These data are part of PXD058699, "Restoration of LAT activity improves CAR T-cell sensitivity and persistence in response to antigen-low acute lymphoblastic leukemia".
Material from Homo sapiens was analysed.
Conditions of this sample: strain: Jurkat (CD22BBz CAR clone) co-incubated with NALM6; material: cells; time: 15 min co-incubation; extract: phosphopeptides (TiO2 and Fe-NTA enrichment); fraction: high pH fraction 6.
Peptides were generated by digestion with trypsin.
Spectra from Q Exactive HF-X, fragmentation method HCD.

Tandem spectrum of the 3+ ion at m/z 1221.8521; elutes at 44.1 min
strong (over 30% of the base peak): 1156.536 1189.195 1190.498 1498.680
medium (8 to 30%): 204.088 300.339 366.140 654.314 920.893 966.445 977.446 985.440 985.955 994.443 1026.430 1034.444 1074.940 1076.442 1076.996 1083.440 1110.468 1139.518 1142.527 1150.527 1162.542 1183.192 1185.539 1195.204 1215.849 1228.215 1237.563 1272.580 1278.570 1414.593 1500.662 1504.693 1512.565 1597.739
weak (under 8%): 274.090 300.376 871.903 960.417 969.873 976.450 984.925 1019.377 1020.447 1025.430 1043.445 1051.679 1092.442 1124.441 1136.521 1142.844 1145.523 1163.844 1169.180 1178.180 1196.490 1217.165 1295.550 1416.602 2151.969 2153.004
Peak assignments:
1185.539 y11+
1272.580 y12+ +S
1498.680 y14+ +PE
1597.739 y15+ +V
2151.969 y20+
1237.563 y23++ +GQH
1512.565 b12+
1083.440 b18++
1196.490 b20++ +PE
1136.521 y21-NH3++
1092.442 b9-H3PO4+
1414.593 b12-H3PO4+
984.925 b17-H3PO4++
1034.444 b18-H3PO4++
1074.940 b18-NH3++
1189.195 precursor-H3PO4+++
1215.849 precursor-H2O+++
654.314 internal PAQEEV
Proposed peptide: ARRS[Phospho]S[Phospho]EEVDGQHPAQEEVPESPQTSGPEAENR
Certainty: 60%
Observed mass: 3662.534 Da